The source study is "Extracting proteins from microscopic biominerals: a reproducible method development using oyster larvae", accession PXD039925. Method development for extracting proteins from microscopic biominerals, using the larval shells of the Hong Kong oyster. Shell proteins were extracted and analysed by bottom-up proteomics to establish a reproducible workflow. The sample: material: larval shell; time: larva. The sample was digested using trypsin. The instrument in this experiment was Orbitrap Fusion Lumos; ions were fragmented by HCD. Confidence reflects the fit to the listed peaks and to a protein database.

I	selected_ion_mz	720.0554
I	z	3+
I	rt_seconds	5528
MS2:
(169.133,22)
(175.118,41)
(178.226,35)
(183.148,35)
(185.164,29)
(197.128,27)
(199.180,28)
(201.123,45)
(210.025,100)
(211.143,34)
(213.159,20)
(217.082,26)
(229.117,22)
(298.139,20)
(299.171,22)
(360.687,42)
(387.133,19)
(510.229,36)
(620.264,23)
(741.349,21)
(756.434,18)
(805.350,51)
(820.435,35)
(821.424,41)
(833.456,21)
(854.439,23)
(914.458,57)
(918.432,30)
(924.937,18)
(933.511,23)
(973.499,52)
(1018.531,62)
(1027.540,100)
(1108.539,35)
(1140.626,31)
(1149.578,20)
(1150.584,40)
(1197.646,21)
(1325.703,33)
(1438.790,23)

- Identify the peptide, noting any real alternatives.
  LVDSVRDEIIGQLPLGYDR (confident)

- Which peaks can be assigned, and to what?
  1027.54 b9
1018.53 y9
914.46 b8
973.50 y17++
360.69 y6++
175.12 y1
510.23 y4
183.15 internal-LP-CO
211.14 internal-LP
1325.70 b12
1140.63 b10
185.16 a2
1438.79 b13
299.17 internal-IGQ
833.46 y7
1197.65 b11
213.16 b2

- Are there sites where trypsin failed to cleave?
  Cleavage did not occur after R6; the total is 1.

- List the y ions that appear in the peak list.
  y1, y4, y6, y7, y9 and y17.

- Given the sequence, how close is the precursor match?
  Theory gives m/z 720.0549; the error is then +0.6 ppm.